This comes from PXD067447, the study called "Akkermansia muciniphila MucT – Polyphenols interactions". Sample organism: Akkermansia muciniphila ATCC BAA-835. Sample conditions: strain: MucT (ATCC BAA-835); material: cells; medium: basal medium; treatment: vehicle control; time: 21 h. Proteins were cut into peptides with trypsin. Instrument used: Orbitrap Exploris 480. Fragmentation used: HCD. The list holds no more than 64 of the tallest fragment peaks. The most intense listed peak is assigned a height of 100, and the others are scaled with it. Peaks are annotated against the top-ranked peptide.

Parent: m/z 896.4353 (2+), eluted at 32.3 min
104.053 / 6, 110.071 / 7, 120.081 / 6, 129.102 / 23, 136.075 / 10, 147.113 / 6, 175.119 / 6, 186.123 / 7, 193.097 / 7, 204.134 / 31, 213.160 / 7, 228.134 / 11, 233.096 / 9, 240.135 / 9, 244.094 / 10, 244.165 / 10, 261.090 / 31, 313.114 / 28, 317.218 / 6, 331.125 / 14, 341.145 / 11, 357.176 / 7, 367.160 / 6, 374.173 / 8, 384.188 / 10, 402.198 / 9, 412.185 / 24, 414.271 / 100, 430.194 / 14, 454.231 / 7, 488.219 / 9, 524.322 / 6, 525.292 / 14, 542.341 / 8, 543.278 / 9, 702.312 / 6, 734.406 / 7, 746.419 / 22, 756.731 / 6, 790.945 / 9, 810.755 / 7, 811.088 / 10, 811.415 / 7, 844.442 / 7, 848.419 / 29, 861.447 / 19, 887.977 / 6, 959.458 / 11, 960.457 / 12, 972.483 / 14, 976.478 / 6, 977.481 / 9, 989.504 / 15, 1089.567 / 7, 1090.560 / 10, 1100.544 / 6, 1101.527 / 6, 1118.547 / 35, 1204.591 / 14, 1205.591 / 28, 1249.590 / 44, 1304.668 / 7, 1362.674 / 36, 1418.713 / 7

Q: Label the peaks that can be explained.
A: 147.113 -> y1 +K | 204.134 -> y2 +G | 317.218 -> y3 +L | 414.271 -> y4 +P | 746.419 -> y7 +GFQ | 861.447 -> y8 +D | 989.504 -> y9 +Q | 1118.547 -> y10 +E | 1249.590 -> y11 +M | 1362.674 -> y12 +L | 244.094 -> b3 +GDA | 331.125 -> b4 +S | 430.194 -> b5 +V | 543.278 -> b6 +L | 129.102 -> y1-H2O | 186.123 -> y2-H2O | 972.483 -> y9-NH3 | 1100.544 -> y10-H2O | 1101.527 -> y10-NH3 | 313.114 -> b4-H2O | 412.185 -> b5-H2O | 402.198 -> a5 | 213.160 -> internal VL | 104.053 -> imm M | 120.081 -> imm F

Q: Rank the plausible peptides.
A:
* GDASVLMEQDGFQPLGK [0.99]
Probable co-eluting peptide: MEINVDIQPDCTATLK (2+, m/z 895.94): 261.090 -> b2 | 374.173 -> b3 | 488.219 -> b4 | 702.312 -> b6 | 848.419 -> y8 | 976.478 -> y9 | 1089.567 -> y10 | 1204.591 -> y11